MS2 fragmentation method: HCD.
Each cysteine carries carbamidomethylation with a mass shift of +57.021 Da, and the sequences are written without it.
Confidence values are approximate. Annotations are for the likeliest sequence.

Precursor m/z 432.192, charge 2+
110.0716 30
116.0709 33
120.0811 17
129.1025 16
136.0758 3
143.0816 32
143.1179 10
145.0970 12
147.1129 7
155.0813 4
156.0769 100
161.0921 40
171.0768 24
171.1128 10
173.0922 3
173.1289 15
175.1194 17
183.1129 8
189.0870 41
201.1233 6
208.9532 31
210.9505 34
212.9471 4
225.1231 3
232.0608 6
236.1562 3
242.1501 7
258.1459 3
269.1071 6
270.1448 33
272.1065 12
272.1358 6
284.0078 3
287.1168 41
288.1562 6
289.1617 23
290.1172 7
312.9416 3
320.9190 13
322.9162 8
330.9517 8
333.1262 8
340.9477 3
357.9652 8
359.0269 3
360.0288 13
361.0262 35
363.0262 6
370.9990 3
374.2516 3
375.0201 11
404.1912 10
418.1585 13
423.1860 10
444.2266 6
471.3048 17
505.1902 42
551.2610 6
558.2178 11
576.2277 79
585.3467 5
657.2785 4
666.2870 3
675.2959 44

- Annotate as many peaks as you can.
  - H immonium, 110.07
- internal VA-28, 143.12
- y1, 156.08
- a2, 161.09
- b2-18, 171.08
- internal VA, 171.11
- internal TV-28, 173.13
- internal TV-18, 183.11
- b2, 189.09
- internal TV, 201.12
- internal VAS, 258.15
- y2-18, 269.11
- b3-18, 270.14
- internal ASM-18, 272.11
- y2, 287.12
- b3, 288.16
- internal ASM, 290.12
- y3, 418.16
- prec-18^2, 423.19
- y4, 505.19
- y5-18, 558.22
- y5, 576.23
- y6, 675.30

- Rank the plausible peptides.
  STVASMMH
Match confidence: 0.99
Other candidates: none close

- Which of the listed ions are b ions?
  b2 and b3.

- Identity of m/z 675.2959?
  Peak at m/z 675.2959, assigned y6: the last 6 residues (VASMMH), charge 1+.

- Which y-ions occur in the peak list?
  y1, y2, y3, y4, y5 and y6.